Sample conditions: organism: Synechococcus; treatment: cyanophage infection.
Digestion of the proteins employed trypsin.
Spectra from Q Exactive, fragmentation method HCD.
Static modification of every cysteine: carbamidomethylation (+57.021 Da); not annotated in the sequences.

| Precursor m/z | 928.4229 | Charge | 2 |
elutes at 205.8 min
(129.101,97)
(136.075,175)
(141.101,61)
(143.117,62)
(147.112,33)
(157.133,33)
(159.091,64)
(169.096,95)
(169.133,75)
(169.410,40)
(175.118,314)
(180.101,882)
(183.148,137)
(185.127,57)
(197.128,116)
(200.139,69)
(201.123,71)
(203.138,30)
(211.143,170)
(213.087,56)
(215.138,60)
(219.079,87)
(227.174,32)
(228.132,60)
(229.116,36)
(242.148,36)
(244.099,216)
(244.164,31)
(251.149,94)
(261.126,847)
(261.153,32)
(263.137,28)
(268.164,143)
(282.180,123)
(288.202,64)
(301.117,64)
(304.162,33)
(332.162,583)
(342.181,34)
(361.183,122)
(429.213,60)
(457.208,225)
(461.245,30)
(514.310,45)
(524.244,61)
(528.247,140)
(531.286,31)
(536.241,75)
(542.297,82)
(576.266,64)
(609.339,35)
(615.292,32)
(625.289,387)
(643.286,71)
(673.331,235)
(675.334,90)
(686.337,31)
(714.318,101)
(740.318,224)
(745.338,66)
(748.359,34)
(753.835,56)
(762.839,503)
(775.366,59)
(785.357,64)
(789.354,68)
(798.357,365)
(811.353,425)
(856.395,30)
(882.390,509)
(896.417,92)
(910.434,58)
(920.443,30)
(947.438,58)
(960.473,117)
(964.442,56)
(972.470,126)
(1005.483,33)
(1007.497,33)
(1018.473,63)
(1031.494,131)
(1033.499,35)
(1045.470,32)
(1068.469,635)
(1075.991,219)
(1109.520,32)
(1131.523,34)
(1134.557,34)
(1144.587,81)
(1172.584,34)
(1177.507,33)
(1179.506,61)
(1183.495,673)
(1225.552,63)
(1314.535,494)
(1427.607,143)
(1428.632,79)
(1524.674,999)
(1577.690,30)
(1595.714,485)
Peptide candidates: {"LM(+15.99)APLMDWAADTYGER": "99%"}
PTMs: oxidation on M2
Formula: C81H122N20O26S2
Calculated mass: 1854.8281 Da
Intensity explained: 69%
Bonds covered: 14 of 15
Measured neutral mass: 1854.831 Da
Ion assignments: 1524.674 y13 | 261.126 b2 | 1183.495 y10 | 1068.469 y9 | 332.162 b3 | 882.390 y8 | 762.839 y13++ | 1314.535 y11 | 1595.714 y14 | 811.353 y7 | 625.289 y5 | 798.357 y14++ | 175.118 y1 | 673.331 b6 | 457.208 int PLMD | 740.318 y6 | 136.075 imm Y | 211.143 int PL | 268.164 b3-CH4SO | 1427.607 y12 | 183.148 int PL-CO | 282.180 int APL | 361.183 y3 | 197.128 b2-CH4SO | 714.318 y12++ | 169.096 int AP | 896.417 precursor-CH4SO++ | 219.079 int M(+15.99)A | 542.297 b5 | 643.286 int PLMDW | 789.354 y14-H2O++ | 159.091 imm W | 524.244 y4 | 141.101 int AP-CO | 429.213 b4 | 753.835 y13-H2O++ | 609.339 b6-CH4SO | 342.181 int PLM | 304.162 y2 | 1045.470 b9 | 1577.690 y14-H2O